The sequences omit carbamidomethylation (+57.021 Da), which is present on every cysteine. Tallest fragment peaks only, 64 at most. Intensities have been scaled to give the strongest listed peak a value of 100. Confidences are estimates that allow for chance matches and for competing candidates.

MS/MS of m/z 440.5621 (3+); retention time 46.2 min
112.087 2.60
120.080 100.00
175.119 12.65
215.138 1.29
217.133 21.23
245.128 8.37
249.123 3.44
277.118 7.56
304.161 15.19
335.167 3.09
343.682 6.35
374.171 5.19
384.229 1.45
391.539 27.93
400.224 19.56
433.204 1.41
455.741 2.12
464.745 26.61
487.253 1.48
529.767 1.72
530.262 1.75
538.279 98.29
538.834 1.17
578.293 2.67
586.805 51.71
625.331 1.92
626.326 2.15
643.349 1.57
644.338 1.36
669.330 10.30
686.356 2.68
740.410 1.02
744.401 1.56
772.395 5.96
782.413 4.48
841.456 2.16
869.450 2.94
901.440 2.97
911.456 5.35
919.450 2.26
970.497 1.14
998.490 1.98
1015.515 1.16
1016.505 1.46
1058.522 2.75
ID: FPFELPREER, probability 99%
Modifications: none | Elemental formula: C61H90N16O17 | Mass error: -1.9 ppm | Intensity explained: 92% | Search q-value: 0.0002 | Order not fixed by the main ion series: P6-R7
Assignments:
Imm-R-NH3	112.09
Imm-F	120.08
y1	175.12
a2	217.13
b2	245.13
internal FE-CO	249.12
internal FE	277.12
y2	304.16
y5-NH3++	335.17
y5++	343.68
internal PFE	374.17
y9+++	391.54
y6++	400.22
y3	433.20
y7-H2O++	455.74
y7++	464.75
internal PFEL	487.25
y8-NH3++	529.77
y8++	538.28
y9-NH3++	578.29
y9++	586.81
y5-NH3	669.33
y5	686.36
internal PFELPR	740.41
y6-NH3	782.41
y7-NH3	911.46
y8-NH3	1058.52

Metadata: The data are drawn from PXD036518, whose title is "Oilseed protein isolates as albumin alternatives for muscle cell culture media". Sample conditions: organism: Glycine max; material: soybean protein isolate; extract: alkaline extraction, acid precipitation, soluble at pH 7.2, ultrafiltration 3 kDa. Digestion of the proteins employed trypsin. Fragmentation was carried out by HCD, with Orbitrap Exploris 480 as the instrument.